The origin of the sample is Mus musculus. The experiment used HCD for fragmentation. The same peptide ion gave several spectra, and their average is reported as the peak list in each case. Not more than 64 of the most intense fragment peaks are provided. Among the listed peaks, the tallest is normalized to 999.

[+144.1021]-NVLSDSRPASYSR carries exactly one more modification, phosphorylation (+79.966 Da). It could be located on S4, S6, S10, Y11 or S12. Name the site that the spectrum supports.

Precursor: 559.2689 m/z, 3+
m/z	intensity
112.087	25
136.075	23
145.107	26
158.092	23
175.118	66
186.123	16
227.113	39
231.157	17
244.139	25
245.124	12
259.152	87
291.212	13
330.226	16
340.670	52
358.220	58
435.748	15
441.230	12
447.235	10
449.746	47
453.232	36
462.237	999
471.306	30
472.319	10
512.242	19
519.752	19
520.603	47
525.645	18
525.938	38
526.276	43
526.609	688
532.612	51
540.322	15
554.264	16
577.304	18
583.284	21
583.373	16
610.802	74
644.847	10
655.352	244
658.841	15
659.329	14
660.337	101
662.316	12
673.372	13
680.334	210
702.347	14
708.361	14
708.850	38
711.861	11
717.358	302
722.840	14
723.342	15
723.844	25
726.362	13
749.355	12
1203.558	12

The peptide is [+144.1021]-NVLS[+79.9663]DSRPASYSR, with the modification on S4. y(8)²⁺ at 462.237 and y(9)²⁺ at 519.752 will fit S4 but will not fit S6. Modification at S4 explains y(6)²⁺ at 340.670, y(8)²⁺ at 462.237 and y(6) at 680.334; modification at S10 does not. Ion evidence (y(6)²⁺ at 340.670, y(8)²⁺ at 462.237 and y(6) at 680.334) fits S4, not Y11.

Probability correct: 95%
Ions assigned:
- Imm-R-NH3, 112.09
- Imm-Y, 136.08
- tag ion, 145.11
- y(1)-NH3, 158.09
- y(1), 175.12
- a(1), 231.16
- y(2)-H2O, 244.14
- y(2)-NH3, 245.12
- b(1), 259.15
- a(2), 330.23
- y(6)²⁺, 340.67
- b(2), 358.22
- b(7)-H3PO4²⁺, 449.75
- y(8)-H2O²⁺, 453.23
- y(8)²⁺, 462.24
- b(3), 471.31
- y(4), 512.24
- y(9)²⁺, 519.75
- prec-H3PO4³⁺, 526.61
- b(4)-H3PO4, 540.32
- y(10)-H3PO4²⁺, 554.26
- b(10)-H3PO4²⁺, 577.30
- y(5), 583.28
- y(11)-H3PO4²⁺, 610.80
- b(5)-H3PO4, 655.35
- b(11)-H3PO4²⁺, 658.84
- y(12)-H3PO4²⁺, 660.34
- y(6)-H2O, 662.32
- y(6), 680.33
- b(12)-H3PO4²⁺, 702.35